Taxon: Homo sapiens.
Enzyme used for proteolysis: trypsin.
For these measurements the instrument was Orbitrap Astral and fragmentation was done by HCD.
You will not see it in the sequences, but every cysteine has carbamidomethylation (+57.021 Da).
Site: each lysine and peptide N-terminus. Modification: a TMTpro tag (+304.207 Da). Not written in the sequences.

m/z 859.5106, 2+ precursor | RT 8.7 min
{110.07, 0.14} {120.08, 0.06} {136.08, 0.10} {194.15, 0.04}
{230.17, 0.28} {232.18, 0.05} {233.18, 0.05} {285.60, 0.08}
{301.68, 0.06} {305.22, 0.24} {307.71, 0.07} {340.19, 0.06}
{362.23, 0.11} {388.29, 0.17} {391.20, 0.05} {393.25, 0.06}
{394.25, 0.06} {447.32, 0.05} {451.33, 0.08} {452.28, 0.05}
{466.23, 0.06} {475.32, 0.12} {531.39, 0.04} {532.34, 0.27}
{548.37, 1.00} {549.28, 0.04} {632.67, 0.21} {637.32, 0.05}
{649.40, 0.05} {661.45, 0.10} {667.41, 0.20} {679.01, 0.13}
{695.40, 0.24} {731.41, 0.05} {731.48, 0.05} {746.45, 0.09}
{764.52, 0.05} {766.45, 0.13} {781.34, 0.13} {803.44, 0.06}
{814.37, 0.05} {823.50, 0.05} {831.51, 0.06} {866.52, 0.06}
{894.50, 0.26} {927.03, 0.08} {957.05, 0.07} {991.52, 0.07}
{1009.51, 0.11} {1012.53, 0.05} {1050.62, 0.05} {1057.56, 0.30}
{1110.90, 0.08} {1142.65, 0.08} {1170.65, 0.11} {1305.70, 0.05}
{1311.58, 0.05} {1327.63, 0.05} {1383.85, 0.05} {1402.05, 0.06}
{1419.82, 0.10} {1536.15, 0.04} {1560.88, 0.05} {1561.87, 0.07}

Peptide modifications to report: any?
Negative.

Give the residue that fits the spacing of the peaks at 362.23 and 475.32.
The step is 113.09; leucine or isoleucine (L/I) has residue mass 113.08 and matches it.

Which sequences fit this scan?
{"GLGYAQYLPK": 0.99}

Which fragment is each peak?
136.08 is imm Y | 305.22 is whole tag | 362.23 is b1 | 447.32 is a2 | 451.33 is y1 | 475.32 is b2 | 532.34 is b3 | 548.37 is y2 | 661.45 is y3 | 667.41 is a4 | 695.40 is b4 | 766.45 is b5 | 894.50 is b6 | 1057.56 is b7 | 1142.65 is a8 | 1170.65 is b8

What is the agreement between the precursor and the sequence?
The m/z should be 859.5103 in theory, so the error is +0.4 ppm.

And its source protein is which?
Mitochondrial inner membrane m-AAA protease component AFG3L2 (AFG3L2, Q9Y4W6), residues 602 to 611.

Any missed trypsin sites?
Zero.